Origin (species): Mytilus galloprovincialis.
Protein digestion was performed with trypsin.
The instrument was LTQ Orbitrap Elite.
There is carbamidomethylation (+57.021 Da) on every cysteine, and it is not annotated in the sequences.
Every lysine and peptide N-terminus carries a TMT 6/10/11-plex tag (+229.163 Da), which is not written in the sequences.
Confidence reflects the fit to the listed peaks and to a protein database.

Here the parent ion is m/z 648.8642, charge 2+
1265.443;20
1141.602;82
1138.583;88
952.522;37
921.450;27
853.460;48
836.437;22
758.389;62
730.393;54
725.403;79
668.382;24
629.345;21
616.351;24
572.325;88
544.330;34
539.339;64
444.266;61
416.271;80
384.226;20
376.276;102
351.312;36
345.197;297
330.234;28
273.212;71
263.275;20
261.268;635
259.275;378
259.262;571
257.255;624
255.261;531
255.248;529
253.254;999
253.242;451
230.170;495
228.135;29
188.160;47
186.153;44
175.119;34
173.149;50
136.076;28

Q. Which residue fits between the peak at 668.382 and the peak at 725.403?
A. For a gap of 57.021, the match is glycine (G), with residue mass 57.021.

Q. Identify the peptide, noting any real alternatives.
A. DVQGEYK (almost certain, 99%)

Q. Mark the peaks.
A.
136.08: imm(Y)
230.17: cleaved tag
345.20: b1
376.28: y1
416.27: a2
444.27: b2
539.34: y2
544.33: a3
572.33: b3
629.35: b4
668.38: y3
725.40: y4
730.39: a5
758.39: b5
836.44: y5-NH3
853.46: y5
921.45: b6
952.52: y6

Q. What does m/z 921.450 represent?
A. The ion observed at m/z 921.450 is b6. It represents the first 6 residues (DVQGEY), charge 1+.

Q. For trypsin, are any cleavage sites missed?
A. Count: 0.